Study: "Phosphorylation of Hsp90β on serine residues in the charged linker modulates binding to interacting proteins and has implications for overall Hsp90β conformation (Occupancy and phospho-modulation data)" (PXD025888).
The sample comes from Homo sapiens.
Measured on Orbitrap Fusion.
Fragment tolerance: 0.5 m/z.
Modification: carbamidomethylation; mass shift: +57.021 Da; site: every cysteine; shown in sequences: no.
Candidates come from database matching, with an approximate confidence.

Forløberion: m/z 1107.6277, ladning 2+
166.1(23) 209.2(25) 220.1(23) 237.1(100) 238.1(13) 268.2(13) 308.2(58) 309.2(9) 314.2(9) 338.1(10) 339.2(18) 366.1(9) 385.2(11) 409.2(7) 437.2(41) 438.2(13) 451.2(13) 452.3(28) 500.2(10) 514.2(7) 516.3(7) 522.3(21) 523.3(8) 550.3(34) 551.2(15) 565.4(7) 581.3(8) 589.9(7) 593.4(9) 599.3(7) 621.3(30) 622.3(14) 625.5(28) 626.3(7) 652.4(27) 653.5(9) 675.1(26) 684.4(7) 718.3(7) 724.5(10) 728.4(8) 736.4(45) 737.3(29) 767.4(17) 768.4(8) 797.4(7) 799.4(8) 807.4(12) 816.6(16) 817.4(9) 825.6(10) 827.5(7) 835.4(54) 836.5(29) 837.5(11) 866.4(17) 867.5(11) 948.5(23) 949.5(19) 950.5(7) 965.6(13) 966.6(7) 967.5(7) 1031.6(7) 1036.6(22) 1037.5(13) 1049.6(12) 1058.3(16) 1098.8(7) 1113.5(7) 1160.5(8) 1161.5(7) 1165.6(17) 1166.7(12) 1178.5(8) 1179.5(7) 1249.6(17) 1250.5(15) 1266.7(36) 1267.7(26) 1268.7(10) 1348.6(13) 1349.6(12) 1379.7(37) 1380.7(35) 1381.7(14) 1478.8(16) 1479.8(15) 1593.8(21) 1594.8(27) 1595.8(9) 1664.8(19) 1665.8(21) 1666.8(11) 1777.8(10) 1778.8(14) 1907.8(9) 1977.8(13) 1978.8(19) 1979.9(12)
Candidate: VHAELADVLTEAVVDSILAIK(+8.01)
Conf.: 99%
Lower-ranked matches: n/a
Modifications: a heavy SILAC label on K21
Formula: C93[13C]6H168N22[15N]2O32
Calculated mass: 2213.2398 Da
Error: +0.5 ppm
Backbone bonds with an ion: 19 of 20
Protein's organism: Homo sapiens
Precursor neutral mass: 2213.241 Da
Order taken from the database: I20-K21
Assigned peaks:
m/z 209.2: a(2)+
m/z 237.1: b(2)+
m/z 268.2: y(2)+
m/z 308.2: b(3)+
m/z 339.2: y(3)+
m/z 409.2: a(4)+
m/z 437.2: b(4)+
m/z 438.2: b(4)+ isotope
m/z 452.3: y(4)+
m/z 516.3: b(10)-H2O++
m/z 522.3: a(5)+
m/z 550.3: b(5)+
m/z 551.2: b(5)+ isotope
m/z 565.4: y(5)+
m/z 589.9: b(11)++
m/z 593.4: a(6)+
m/z 621.3: b(6)+
m/z 622.3: b(6)+ isotope
m/z 652.4: y(6)+
m/z 653.5: y(6)+ isotope
m/z 718.3: b(7)-H2O+
m/z 724.5: b(14)++
m/z 736.4: b(7)+
m/z 767.4: y(7)+
m/z 768.4: y(7)+ isotope
m/z 797.4: y(15)++
m/z 807.4: a(8)+
m/z 825.6: b(16)++
m/z 835.4: b(8)+
m/z 836.5: b(8)+ isotope
m/z 866.4: y(8)+
m/z 867.5: y(8)+ isotope
m/z 948.5: b(9)+
m/z 965.6: y(9)+
m/z 966.6: y(9)+ isotope
m/z 1031.6: b(10)-H2O+
m/z 1036.6: y(10)+
m/z 1037.5: y(10)+ isotope
m/z 1049.6: b(10)+
m/z 1058.3: y(20)++
m/z 1098.8: precursor-H2O++
m/z 1160.5: b(11)-H2O+
m/z 1161.5: b(11)-H2O+ isotope
m/z 1165.6: y(11)+
m/z 1166.7: y(11)+ isotope
m/z 1178.5: b(11)+
m/z 1179.5: b(11)+ isotope
m/z 1249.6: b(12)+
m/z 1250.5: b(12)+ isotope
m/z 1266.7: y(12)+
m/z 1267.7: y(12)+ isotope
m/z 1348.6: b(13)+
m/z 1349.6: b(13)+ isotope
m/z 1379.7: y(13)+
m/z 1380.7: y(13)+ isotope
m/z 1478.8: y(14)+
m/z 1479.8: y(14)+ isotope
m/z 1593.8: y(15)+
m/z 1664.8: y(16)+
m/z 1665.8: y(16)+ isotope